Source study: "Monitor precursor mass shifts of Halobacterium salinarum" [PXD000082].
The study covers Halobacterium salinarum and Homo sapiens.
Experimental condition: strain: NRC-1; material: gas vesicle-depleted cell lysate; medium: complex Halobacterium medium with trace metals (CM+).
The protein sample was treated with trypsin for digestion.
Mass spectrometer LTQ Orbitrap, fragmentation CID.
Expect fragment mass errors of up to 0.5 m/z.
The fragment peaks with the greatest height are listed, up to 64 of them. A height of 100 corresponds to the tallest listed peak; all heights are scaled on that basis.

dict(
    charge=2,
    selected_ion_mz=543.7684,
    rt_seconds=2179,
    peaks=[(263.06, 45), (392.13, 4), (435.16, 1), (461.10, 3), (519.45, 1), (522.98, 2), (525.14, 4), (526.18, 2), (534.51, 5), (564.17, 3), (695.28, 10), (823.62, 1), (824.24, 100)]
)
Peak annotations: y2 263.06, y3 392.13, y4 522.98, b4 435.16, b5 564.17, b6 695.28, b7 824.24, b8++ 461.10
Candidate peptides: {"HLLAEMEPF": "99%"}
PTMs: none
Monoisotopic mass: 1085.5216 Da
Explained intensity: 93%
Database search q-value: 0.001
Neutral mass: 1085.522 Da
Termini: one end was not made by the enzyme
Residues whose order the peaks leave open: H1-A4